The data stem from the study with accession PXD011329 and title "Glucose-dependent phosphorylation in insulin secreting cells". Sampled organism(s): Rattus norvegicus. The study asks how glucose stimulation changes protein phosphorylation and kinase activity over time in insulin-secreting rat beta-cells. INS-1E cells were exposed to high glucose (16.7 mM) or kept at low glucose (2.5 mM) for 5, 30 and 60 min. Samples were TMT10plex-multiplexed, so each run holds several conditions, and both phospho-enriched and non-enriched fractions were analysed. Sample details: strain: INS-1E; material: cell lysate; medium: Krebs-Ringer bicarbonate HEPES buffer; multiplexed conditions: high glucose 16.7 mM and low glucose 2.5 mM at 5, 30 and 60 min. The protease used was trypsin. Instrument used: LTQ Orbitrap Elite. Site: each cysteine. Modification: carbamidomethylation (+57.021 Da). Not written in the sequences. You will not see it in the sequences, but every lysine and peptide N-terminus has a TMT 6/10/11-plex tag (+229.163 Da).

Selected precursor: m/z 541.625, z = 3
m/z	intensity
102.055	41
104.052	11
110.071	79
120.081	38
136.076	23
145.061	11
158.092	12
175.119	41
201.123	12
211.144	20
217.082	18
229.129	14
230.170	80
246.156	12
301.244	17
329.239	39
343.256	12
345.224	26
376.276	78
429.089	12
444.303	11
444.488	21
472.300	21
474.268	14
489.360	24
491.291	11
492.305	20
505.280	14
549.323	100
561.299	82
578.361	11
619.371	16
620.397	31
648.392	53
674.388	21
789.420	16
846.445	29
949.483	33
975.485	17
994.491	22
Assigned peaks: 175.119 y1 +R, 246.156 y2 +A, 345.224 y3 +V, 474.268 y4 +E, 561.299 y5 +S, 674.388 y6 +L, 975.485 y9 +EGD, 329.239 b1 +V, 492.305 b2 +Y, 549.323 b3 +G, 648.392 b4 +V, 949.483 b7 +EGD, 158.092 y1-NH3, 229.129 y2-NH3, 301.244 a1, 620.397 a4, 201.123 internal LS, 217.082 internal SE, 102.055 immonium E, 136.076 immonium Y, 230.170 intact tag
First choice: VYGVEGDLSEVAR (prob. 99%)
Mods: only the fixed ones; Elemental formula: C68[13C]4H116N17[15N]O24; Bond coverage: 10 of 12; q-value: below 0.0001; Neutral mass: 1621.853 Da